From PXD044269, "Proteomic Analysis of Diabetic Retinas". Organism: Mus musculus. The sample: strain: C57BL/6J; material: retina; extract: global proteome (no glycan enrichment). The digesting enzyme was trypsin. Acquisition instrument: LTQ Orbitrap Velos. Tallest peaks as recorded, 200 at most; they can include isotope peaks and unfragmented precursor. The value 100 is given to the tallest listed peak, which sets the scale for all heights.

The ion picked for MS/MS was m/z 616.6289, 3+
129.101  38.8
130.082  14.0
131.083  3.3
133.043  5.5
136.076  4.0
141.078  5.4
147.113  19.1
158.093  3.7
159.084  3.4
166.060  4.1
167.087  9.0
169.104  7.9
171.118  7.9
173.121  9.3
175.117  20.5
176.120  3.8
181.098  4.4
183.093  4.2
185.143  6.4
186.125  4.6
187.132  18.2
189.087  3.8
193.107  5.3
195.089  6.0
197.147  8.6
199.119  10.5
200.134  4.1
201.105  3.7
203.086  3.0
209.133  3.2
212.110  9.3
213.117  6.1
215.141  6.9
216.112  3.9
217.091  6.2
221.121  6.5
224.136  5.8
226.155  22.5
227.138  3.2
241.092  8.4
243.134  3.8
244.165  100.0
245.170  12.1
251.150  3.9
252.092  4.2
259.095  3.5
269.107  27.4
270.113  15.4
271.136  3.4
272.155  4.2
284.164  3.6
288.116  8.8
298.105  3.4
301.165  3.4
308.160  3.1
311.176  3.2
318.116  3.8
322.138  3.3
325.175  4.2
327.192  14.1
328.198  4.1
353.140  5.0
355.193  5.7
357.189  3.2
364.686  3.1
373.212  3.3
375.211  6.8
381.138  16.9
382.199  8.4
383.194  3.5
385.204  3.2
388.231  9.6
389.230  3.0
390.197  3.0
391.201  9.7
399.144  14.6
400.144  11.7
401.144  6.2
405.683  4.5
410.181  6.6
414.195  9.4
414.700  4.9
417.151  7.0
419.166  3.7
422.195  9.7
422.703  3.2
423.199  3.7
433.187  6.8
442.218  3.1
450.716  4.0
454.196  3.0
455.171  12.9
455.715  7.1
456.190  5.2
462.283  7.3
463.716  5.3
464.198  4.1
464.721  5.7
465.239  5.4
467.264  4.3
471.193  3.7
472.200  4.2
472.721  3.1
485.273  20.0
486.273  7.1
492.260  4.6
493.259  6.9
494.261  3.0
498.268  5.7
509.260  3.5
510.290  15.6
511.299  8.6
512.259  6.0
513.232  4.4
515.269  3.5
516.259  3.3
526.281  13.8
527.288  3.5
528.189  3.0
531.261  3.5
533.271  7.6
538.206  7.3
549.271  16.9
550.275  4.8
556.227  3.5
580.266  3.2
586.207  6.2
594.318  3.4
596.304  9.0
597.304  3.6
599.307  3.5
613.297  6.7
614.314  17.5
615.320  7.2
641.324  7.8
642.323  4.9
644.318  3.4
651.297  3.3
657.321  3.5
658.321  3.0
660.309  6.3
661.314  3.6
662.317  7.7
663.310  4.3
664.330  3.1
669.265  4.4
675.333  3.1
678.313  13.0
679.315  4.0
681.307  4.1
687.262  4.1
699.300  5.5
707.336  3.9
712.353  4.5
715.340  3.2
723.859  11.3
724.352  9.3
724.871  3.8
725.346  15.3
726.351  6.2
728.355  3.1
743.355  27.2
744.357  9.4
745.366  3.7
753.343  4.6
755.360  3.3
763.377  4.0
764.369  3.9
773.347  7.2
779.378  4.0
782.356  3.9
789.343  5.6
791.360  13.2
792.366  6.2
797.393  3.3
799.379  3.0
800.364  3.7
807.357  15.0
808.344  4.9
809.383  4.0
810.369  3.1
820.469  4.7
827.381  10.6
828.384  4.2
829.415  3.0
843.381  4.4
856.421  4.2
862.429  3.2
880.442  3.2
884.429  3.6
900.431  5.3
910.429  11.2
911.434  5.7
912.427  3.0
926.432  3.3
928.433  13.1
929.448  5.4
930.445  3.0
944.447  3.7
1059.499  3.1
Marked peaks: y1 +K (147.113); y2 +P (244.165); y3 +M[Oxidation] (391.201); y5 +GT (549.271); y6 +E (678.313); y7 +E (807.357); b4 (510.290); b5 +M (641.324); b6 +A (712.353); b7 +D (827.381); b7(2+) (414.195); b8 +T (928.433); b8(2+) (464.721); y1-H2O (129.101); y2-H2O (226.155); y2-NH3 (227.138); y5-CH4SO (485.273); y5-H2O (531.261); y6-CH4SO (614.314); y6-H2O (660.309); y7-CH4SO (743.355); y7-H2O (789.343); b4-NH3 (493.259); b7-H2O (809.383); b7-NH3 (810.369); b7-NH3(2+) (405.683); b8-H2O (910.429); b8-H2O(2+) (455.715); b9-H2O(2+) (512.259); internal ADT (288.116); internal MHM (400.144); internal HMAD (455.171); internal LMHM (513.232); y2 iso1 (245.170); internal MHM iso1 (401.144); b7(2+) iso1 (414.700); y5-CH4SO iso1 (486.273); b4-NH3 iso1 (494.261); y5 iso1 (550.275); y6-CH4SO iso1 (615.320); b5 iso1 (642.323); y6-H2O iso1 (661.314); y6 iso1 (679.315); y7-CH4SO iso1 (744.357); y7-CH4SO iso2 (745.366); b7 iso1 (828.384); b8-H2O iso1 (911.434)
Putative peptide: KLMHMADTIEEGTM[Oxidation]PK
Probability correct: 99%
Elemental formula: C77H130N20O26S3 | Intensity explained: 39% | Bonds covered: 11 of 15 | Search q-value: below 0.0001 | Species: Mus musculus | Observed mass: 1846.865 Da